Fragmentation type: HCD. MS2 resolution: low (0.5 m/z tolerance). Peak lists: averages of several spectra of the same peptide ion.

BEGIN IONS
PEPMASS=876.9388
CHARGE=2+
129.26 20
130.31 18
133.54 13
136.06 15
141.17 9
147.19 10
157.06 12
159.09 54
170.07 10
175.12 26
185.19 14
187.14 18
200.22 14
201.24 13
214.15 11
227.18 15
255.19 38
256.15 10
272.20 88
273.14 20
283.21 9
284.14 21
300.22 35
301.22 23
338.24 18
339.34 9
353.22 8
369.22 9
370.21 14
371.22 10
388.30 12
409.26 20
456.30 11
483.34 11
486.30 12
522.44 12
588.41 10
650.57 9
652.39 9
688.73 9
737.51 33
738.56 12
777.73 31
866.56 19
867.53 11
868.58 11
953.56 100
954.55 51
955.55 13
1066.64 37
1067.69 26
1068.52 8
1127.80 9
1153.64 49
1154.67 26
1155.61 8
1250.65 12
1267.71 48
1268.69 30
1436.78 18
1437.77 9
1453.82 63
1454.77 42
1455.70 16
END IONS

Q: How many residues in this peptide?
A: It contains 14 residues.

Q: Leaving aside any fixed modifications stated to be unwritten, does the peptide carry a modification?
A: No.

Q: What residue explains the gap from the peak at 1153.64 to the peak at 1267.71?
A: The observed gap, 114.07, agrees with the residue mass of asparagine (N), 114.04.

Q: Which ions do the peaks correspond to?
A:
ion	m/z
y1 +R	175.12
y2 +Y	338.24
y3 +A	409.26
y4 +L	522.44
y5 +Q	650.57
y6 +S	737.51
y7 +E	866.56
y8 +S	953.56
y9 +I	1066.64
y10 +S	1153.64
y11 +N	1267.71
y12 +W	1453.82
b2 +WI	300.22
b3 +W	486.30
y11-NH3	1250.65
y12-NH3	1436.78
a2	272.20
imm. Y	136.06
y6 isotope	738.56
y7 isotope	867.53
y8 isotope	954.55
y9 isotope	1067.69
y10 isotope	1154.67
y11 isotope	1268.69
y12-NH3 isotope	1437.77
y12 isotope	1454.77

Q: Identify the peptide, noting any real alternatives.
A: WIWNSISESQLAYR (0.99)

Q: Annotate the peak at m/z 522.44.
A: m/z 522.44 is identified as y4, representing the last 4 residues (LAYR), charge 1+.